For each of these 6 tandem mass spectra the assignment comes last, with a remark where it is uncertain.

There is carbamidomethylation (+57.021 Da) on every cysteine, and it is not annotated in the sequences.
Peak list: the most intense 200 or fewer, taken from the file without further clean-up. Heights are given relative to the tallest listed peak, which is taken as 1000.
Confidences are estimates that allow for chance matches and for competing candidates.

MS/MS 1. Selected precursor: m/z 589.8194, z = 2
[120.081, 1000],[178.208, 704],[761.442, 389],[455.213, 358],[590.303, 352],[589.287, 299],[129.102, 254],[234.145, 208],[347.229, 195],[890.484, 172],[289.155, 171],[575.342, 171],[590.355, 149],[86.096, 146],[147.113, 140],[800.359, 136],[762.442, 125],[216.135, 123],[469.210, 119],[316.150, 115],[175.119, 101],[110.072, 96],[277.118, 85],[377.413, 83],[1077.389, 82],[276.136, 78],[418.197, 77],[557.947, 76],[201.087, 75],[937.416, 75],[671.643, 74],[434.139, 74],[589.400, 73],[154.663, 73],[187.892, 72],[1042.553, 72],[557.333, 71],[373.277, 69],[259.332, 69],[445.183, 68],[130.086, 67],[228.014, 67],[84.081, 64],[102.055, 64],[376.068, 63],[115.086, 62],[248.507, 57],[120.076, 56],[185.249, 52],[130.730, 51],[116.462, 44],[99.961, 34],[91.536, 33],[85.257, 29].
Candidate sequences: unknown
Measured neutral mass: 1177.624 Da

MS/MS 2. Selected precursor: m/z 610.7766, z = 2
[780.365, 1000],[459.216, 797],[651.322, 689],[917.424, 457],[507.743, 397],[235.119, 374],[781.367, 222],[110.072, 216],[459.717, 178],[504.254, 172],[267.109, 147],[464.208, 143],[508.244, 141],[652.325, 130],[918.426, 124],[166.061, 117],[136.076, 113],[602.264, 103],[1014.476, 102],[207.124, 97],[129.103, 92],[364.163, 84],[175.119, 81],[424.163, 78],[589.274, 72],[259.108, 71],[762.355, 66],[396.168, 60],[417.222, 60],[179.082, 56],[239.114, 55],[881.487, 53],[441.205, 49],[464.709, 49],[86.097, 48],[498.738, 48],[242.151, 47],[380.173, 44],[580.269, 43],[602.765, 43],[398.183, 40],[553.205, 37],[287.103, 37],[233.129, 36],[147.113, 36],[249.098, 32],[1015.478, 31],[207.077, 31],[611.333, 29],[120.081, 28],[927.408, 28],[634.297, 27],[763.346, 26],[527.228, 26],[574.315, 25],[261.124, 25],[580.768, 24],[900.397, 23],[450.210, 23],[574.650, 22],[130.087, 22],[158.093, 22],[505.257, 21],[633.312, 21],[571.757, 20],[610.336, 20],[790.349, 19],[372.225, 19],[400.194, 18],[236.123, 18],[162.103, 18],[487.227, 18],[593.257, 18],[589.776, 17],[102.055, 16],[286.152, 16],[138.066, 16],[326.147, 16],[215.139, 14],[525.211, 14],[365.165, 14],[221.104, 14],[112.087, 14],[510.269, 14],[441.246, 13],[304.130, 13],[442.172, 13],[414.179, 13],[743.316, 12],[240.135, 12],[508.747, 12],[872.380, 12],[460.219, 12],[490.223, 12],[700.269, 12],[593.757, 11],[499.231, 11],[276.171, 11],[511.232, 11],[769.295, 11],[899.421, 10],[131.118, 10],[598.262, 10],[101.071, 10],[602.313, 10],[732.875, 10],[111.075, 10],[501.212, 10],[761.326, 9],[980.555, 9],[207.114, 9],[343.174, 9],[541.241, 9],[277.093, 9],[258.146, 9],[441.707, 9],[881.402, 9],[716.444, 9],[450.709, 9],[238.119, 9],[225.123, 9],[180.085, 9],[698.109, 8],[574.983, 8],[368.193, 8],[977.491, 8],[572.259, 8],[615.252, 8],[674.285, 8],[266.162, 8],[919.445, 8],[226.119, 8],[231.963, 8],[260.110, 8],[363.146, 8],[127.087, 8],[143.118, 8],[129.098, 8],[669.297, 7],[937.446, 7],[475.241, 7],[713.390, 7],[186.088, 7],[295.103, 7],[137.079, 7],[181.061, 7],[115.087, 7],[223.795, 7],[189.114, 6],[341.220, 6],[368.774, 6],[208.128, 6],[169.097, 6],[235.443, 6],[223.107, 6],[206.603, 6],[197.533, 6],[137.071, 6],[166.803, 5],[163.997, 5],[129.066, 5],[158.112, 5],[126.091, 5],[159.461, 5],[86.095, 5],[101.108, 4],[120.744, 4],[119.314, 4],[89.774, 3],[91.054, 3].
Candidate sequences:
- [Acetyl]-YPHEFSGGQR selected as M+1: 90%
Elemental formula: C54H74N16O17
Share of listed intensity explained: 73%
Bond coverage: 7 of 9
Measured neutral mass: 1219.539 Da (M+1 peak)
Order taken from the database: G7-Q9
Interpreted peaks: imm Q at 101.071 | imm E at 102.055 | imm H at 110.072 | imm H isotope at 111.075 | imm R-NH3 at 112.087 | imm F at 120.081 | imm Y at 136.076 | imm Y isotope at 137.079 | y1-NH3+ at 158.093 | y1+ at 175.119 | int GQ at 186.088 | int PH-CO at 207.124 | int PH-CO isotope at 208.128 | int PH at 235.119 | int PH isotope at 236.123 | int HE-CO at 239.114 | int HE-H2O at 249.098 | int HE at 267.109 | y2-NH3+ at 286.152 | y3-NH3+ at 343.174 | int PHE at 364.163 | int PHE isotope at 365.165 | int HEF-H2O at 396.168 | y4-NH3+ at 400.194 | int HEF at 414.179 | y4+ at 417.222 | y8-H2O++ at 450.210 | y8-H2O++ isotope at 450.709 | y8++ at 459.216 | y8++ isotope at 459.717 | y8++ 2nd isotope at 460.219 | y5-NH3+ at 487.227 | y9-H2O++ at 498.738 | y9-NH3++ at 499.231 | int HEFS at 501.212 | y5+ at 504.254 | y5+ isotope at 505.257 | y9++ at 507.743 | y9++ isotope at 508.244 | y9++ 2nd isotope at 508.747 | int PHEF at 511.232 | int PHEFS at 598.262 | y6-H2O+ at 633.312 | y6-NH3+ at 634.297 | y6+ at 651.322 | y6+ isotope at 652.325 | y7-H2O+ at 762.355 | y7-NH3+ at 763.346 | y7+ at 780.365 | y7+ isotope at 781.367 | y8-H2O+ at 899.421 | y8-NH3+ at 900.397 | y8+ at 917.424 | y8+ isotope at 918.426 | y8+ 2nd isotope at 919.445 | y9+ at 1014.476 | y9+ isotope at 1015.478

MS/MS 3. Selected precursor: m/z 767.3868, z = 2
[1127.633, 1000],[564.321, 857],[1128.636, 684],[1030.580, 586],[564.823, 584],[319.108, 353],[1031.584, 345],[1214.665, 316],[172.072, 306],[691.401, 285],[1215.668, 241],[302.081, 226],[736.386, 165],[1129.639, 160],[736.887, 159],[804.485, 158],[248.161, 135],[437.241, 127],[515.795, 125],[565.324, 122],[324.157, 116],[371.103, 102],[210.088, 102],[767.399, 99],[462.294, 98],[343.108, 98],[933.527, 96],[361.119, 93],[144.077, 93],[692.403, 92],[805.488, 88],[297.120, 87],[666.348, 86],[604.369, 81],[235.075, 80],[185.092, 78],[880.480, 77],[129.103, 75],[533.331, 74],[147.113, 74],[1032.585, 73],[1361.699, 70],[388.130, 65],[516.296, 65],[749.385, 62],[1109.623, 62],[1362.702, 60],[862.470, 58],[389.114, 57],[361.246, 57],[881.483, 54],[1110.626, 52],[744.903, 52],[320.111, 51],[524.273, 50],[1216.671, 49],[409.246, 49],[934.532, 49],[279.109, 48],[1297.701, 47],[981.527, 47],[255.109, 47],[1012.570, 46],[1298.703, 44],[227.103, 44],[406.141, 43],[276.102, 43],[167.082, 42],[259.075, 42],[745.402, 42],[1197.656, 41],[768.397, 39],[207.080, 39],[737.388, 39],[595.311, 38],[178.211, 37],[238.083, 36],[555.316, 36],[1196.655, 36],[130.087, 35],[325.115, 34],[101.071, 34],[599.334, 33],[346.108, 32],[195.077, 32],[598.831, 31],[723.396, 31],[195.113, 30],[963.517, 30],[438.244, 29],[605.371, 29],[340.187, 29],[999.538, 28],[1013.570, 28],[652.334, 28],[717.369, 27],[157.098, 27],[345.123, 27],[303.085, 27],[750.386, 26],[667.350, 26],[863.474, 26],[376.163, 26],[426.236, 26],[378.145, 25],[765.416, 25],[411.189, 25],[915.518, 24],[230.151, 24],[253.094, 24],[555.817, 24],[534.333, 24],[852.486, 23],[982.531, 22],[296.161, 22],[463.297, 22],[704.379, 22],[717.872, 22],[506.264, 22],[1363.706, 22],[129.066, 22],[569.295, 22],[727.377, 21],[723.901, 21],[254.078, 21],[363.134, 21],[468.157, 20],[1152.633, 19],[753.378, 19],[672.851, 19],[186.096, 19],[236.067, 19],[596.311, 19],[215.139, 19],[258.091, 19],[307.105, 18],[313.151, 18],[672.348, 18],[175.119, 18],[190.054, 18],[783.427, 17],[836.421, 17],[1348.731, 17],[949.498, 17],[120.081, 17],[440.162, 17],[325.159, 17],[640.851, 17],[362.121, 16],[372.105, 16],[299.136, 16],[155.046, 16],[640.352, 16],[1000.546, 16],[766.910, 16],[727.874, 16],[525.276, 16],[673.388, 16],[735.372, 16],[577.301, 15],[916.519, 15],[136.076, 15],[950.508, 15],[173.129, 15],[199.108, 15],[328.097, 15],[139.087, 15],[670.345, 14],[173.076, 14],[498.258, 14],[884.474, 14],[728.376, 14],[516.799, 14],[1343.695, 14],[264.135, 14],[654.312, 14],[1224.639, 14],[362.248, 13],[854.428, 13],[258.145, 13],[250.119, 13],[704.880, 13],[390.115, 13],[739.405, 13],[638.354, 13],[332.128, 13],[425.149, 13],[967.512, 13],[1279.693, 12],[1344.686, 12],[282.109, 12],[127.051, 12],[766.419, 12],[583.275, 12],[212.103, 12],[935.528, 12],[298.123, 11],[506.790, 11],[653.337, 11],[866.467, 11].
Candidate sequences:
- [Acetyl]-Q[Deamidated]M[Oxidation]SPPEISAATLTK selected as M+1: 90%
Elemental formula: C65H109N15O25S
Share of listed intensity explained: 65%
Bond coverage: 13 of 13
Measured neutral mass: 1532.759 Da (M+1 peak)
Order taken from the database: none
Interpreted peaks: y1-H2O+ at 129.103 | y1-NH3+ at 130.087 | y1+ at 147.113 | int SP-CO at 157.098 | int SP-H2O at 167.082 | int SP at 185.092 | int SP isotope at 186.096 | int PP at 195.113 | int PE-CO at 199.108 | int M[Oxidation]S-CO at 207.080 | int TL at 215.139 | int PE at 227.103 | y2-H2O+ at 230.151 | int M[Oxidation]S at 235.075 | y2+ at 248.161 | int PPE at 324.157 | int PPE isotope at 325.159 | int M[Oxidation]SP at 332.128 | int PEI at 340.187 | y3+ at 361.246 | y3+ isotope at 362.248 | int SPPE at 411.189 | int PPEI at 437.241 | int PPEI isotope at 438.244 | y4+ at 462.294 | y4+ isotope at 463.297 | int PEISA at 498.258 | y10-H2O++ at 506.790 | y10++ at 515.795 | y10++ isotope at 516.296 | y10++ 2nd isotope at 516.799 | int PPEIS at 524.273 | int PPEIS isotope at 525.276 | y5+ at 533.331 | y5+ isotope at 534.333 | y11-H2O++ at 555.316 | y11-H2O++ isotope at 555.817 | y11++ at 564.321 | y11++ isotope at 564.823 | y11++ 2nd isotope at 565.324 | int PEISAA at 569.295 | int PPEISA at 595.311 | int PPEISA isotope at 596.311 | y12-H2O++ at 598.831 | y12-H2O++ isotope at 599.334 | y6+ at 604.369 | y6+ isotope at 605.371 | y13-H2O++ at 672.348 | y13-H2O++ isotope at 672.851 | y7-H2O+ at 673.388 | y7+ at 691.401 | y7+ isotope at 692.403 | y8+ at 804.485 | y8+ isotope at 805.488 | y9-H2O+ at 915.518 | y9-H2O+ isotope at 916.519 | y9+ at 933.527 | y9+ isotope at 934.532 | y9+ 2nd isotope at 935.528 | y10-H2O+ at 1012.570 | y10-H2O+ isotope at 1013.570 | y10+ at 1030.580 | y10+ isotope at 1031.584 | y10+ 2nd isotope at 1032.585 | y11-H2O+ at 1109.623 | y11-H2O+ isotope at 1110.626 | y11+ at 1127.633 | y11+ isotope at 1128.636 | y11+ 2nd isotope at 1129.639 | y12-H2O+ at 1196.655 | y12-H2O+ isotope at 1197.656 | y12+ at 1214.665 | y12+ isotope at 1215.668 | y12+ 2nd isotope at 1216.671 | y13-CH4SO+ at 1297.701 | y13-CH4SO+ isotope at 1298.703 | y13-H2O+ at 1343.695 | y13-H2O+ isotope at 1344.686 | y13+ at 1361.699 | y13+ isotope at 1362.702 | y13+ 2nd isotope at 1363.706

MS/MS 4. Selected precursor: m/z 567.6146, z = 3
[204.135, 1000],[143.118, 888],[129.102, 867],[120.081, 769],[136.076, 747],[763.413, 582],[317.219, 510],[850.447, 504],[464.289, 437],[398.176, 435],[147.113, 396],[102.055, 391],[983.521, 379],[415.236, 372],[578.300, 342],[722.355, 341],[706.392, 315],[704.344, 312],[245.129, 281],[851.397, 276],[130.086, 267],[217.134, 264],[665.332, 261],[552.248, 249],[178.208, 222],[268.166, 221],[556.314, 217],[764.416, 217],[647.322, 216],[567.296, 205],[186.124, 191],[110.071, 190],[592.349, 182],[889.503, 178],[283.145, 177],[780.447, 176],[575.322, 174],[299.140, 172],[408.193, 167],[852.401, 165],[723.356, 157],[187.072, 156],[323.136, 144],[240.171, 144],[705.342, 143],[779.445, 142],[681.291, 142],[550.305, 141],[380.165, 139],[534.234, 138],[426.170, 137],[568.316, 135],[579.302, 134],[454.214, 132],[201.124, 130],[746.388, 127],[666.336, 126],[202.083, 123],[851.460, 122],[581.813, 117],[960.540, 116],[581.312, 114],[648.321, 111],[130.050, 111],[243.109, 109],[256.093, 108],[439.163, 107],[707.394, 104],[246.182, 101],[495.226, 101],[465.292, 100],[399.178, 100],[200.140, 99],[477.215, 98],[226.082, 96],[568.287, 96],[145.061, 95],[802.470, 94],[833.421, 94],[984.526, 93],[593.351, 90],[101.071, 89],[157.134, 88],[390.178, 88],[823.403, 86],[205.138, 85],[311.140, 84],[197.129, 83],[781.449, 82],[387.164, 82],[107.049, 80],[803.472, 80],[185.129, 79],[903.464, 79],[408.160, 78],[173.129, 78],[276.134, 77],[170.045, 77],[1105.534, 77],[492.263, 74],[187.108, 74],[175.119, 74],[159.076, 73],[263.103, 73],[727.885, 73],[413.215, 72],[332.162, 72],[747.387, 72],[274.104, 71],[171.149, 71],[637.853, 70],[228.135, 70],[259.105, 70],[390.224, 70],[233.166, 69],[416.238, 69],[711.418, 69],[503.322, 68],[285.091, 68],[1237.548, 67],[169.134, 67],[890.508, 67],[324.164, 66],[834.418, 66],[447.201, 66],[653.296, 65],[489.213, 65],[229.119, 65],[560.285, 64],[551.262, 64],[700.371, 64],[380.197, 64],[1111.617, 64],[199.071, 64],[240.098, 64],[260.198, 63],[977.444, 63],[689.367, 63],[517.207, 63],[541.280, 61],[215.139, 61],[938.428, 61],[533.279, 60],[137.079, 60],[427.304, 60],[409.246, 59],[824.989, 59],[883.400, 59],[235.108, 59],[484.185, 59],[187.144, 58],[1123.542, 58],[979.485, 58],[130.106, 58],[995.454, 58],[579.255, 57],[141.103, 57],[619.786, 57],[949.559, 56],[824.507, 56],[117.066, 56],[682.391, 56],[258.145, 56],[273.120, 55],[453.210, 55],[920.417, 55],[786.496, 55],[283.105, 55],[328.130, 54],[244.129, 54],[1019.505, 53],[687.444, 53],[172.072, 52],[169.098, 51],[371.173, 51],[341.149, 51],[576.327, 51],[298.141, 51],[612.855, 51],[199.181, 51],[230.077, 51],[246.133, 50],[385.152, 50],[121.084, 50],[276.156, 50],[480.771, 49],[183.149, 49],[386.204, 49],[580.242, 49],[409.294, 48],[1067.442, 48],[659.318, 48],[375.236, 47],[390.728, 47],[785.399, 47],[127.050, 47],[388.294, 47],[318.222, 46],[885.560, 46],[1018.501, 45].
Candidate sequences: no peptide assigned
Measured neutral mass: 1699.822 Da

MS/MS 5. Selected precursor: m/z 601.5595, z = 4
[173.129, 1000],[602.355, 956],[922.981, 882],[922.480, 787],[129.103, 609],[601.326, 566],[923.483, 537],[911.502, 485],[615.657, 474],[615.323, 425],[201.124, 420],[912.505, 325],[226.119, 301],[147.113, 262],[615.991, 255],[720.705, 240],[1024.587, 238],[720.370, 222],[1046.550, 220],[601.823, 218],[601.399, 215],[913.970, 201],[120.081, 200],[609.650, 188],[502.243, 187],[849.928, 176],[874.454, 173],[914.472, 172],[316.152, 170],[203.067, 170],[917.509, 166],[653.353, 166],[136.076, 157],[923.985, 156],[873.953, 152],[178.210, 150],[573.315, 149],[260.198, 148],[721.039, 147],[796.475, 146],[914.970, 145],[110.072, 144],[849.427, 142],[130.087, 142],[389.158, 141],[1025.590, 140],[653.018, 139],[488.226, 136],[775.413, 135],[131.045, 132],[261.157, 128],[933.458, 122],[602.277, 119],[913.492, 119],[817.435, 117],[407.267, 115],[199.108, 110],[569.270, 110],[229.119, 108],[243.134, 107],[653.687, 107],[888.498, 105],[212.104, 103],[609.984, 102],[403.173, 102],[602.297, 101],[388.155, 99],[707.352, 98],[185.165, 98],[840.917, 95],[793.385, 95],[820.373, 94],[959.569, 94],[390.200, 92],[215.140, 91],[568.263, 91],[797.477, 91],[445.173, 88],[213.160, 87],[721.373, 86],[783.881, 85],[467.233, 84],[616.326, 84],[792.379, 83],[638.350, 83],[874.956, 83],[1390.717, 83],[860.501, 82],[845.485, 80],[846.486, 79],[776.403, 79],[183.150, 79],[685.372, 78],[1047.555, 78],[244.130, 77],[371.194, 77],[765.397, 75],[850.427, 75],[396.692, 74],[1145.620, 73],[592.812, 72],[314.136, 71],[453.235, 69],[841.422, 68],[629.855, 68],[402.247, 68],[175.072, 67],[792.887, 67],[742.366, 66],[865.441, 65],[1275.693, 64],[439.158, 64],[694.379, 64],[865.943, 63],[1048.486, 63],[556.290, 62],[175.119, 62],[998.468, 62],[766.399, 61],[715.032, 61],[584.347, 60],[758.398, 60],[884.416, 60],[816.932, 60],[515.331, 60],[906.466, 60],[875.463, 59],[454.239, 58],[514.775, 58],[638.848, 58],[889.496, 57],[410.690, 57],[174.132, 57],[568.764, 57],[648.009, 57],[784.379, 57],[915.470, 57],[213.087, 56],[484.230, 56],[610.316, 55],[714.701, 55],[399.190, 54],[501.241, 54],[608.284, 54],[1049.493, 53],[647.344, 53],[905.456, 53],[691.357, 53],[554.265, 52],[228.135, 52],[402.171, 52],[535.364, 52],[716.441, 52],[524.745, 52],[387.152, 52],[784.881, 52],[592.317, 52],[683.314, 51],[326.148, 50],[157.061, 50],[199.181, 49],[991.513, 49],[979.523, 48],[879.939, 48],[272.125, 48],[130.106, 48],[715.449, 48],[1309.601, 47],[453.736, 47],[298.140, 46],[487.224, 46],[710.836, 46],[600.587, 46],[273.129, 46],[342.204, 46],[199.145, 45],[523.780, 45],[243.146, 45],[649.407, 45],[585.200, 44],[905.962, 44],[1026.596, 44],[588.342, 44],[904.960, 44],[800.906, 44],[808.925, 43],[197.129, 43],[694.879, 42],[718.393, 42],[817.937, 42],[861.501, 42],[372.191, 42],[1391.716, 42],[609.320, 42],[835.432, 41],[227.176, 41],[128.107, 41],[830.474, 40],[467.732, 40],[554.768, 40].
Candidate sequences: unassigned
Measured neutral mass: 2402.209 Da

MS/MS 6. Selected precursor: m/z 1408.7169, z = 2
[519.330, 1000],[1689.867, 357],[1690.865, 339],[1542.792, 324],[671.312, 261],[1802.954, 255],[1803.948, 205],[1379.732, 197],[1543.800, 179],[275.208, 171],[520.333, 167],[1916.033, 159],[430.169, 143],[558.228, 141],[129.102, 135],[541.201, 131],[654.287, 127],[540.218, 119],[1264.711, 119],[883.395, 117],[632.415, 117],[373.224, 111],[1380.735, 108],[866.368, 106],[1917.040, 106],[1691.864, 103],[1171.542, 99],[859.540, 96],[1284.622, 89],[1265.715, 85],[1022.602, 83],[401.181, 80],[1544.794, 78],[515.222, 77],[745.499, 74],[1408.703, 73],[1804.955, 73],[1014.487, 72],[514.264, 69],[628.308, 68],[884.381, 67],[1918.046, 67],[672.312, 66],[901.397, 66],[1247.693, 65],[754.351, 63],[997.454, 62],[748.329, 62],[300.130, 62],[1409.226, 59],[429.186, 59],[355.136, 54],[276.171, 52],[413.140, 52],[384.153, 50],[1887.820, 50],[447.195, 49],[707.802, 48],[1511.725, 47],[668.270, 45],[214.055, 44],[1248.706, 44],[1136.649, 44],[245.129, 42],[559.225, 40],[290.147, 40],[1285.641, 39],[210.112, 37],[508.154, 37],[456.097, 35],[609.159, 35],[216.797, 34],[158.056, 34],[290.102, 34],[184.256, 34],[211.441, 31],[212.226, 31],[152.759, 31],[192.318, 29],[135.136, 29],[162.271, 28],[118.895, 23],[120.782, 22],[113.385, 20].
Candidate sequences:
- [Acetyl]-NTN[Deamidated]GQITELLFYDQNYNLIPFKK: 70%
- [Acetyl]-N[Deamidated]TNGQITELLFYDQNYNLIPFKK: 30%
Measured neutral mass: 2815.419 Da
Interpreted peaks, taking the likeliest candidate: y1-H2O+ at 129.102 | int PF at 245.129 | y2+ at 275.208 | int FK at 276.171 | int PFK at 373.224 | y4+ at 519.330 | y4+ isotope at 520.333 | y5+ at 632.415 | y6+ at 745.499 | y7+ at 859.540 | b8+ at 901.397 | b9-NH3+ at 997.454 | b9+ at 1014.487 | y8+ at 1022.602 | y9+ at 1136.649 | y10-NH3+ at 1247.693 | y10-NH3+ isotope at 1248.706 | y10+ at 1264.711 | y10+ isotope at 1265.715 | y11+ at 1379.732 | y11+ isotope at 1380.735 | p++ at 1408.703 | p++ isotope at 1409.226 | y12+ at 1542.792 | y12+ isotope at 1543.800 | y12+ 2nd isotope at 1544.794 | y13+ at 1689.867 | y13+ isotope at 1690.865 | y13+ 2nd isotope at 1691.864 | y14+ at 1802.954 | y14+ isotope at 1803.948 | y14+ 2nd isotope at 1804.955 | y15+ at 1916.033 | y15+ isotope at 1917.040 | y15+ 2nd isotope at 1918.046

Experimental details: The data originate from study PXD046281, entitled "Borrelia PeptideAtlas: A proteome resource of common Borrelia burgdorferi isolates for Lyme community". The biological source of the sample is Borreliella burgdorferi. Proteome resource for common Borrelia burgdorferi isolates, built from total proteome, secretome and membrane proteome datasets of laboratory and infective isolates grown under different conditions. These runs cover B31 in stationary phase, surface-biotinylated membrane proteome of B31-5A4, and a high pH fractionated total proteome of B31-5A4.